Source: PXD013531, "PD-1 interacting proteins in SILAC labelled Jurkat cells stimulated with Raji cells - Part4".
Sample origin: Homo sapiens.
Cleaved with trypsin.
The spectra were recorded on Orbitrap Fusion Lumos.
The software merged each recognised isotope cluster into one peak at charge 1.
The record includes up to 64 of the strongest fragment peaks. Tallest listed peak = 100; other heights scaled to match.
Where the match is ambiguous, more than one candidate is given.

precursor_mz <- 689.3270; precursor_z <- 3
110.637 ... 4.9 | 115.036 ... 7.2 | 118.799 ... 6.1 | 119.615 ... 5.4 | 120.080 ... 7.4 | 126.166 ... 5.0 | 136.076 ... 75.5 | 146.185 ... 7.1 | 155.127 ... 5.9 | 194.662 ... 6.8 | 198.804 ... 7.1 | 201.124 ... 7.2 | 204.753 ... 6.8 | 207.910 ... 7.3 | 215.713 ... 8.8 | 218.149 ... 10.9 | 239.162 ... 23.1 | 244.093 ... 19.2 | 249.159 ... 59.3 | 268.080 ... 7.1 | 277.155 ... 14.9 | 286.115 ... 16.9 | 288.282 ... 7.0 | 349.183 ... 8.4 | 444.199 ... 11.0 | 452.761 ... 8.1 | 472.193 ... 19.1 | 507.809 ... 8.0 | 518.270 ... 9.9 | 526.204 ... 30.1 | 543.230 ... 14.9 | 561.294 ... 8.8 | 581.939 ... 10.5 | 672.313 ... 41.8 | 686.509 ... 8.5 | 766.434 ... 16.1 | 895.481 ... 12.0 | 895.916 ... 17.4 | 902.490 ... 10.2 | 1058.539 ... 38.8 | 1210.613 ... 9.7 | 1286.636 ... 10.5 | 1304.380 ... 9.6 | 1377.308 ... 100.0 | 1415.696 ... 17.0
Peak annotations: y1 = 155.13 | y6 = 766.43 | y7 = 895.48 | y8 = 1058.54 | y11 = 1415.70 | b2 = 277.16 | a2 = 249.16 | imm. F = 120.08 | imm. Y = 136.08
Suggested sequence: YLDQMEDLYEDFHIVK(+8)
Match probability: 0.90
Modifications: a heavy SILAC label on K16
Formula: C88[13C]6H136N18[15N]2O30S
Matched intensity: 33%
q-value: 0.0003
From protein: ATPase GET3 (GET3, O43681)
Taxon: Homo sapiens
Order not fixed by the main ion series: Y1-L2, D3-M5, E6-L8, D11-V15